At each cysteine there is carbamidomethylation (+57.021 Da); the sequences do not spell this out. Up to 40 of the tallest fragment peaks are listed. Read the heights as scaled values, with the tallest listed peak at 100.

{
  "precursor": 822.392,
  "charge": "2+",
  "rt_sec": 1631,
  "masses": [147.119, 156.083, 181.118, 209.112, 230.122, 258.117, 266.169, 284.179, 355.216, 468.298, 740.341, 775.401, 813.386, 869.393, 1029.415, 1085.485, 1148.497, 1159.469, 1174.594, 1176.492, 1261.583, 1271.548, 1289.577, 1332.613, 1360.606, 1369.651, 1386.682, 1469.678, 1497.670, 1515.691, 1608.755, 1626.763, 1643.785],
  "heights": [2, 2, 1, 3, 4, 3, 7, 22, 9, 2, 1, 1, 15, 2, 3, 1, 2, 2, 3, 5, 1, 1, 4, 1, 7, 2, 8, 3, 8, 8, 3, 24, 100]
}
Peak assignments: 147.119 -> y1, 284.179 -> y2, 355.216 -> y3, 468.298 -> y4, 775.401 -> y6, 1174.594 -> y9, 1386.682 -> y11, 1515.691 -> y12, 258.117 -> b2, 740.341 -> b6, 869.393 -> b7, 1029.415 -> b8, 1176.492 -> b9, 1289.577 -> b10, 1360.606 -> b11, 1497.670 -> b12, 266.169 -> y2-18, 1369.651 -> y11-17, 1159.469 -> b9-17, 1271.548 -> b10-18, 230.122 -> a2, 1148.497 -> a9, 1261.583 -> a10, 1332.613 -> a11, 1469.678 -> a12, 813.386 -> p-18^2, 1643.785 -> p
Plausible peptides:
1. QEPDRNECFLAHK	0.99
Chemical formula: C69H106N22O23S | Calculated monoisotopic mass: 1642.7522 Da | Backbone bonds with an ion: 10 of 12 | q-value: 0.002 | Protein: Albumin (ALB, P49822) | Location: 118-130 | Residues whose order the peaks leave open: P3-D4, R5-N6

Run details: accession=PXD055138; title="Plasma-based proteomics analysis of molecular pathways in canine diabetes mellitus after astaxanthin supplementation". The origin of the sample is Canis lupus familiaris. Experimental condition: material: blood plasma (pooled within group); health: diabetes mellitus; time: day 0; method: nano-LC C18, positive mode, Q-TOF compact, label-free. Digested with trypsin.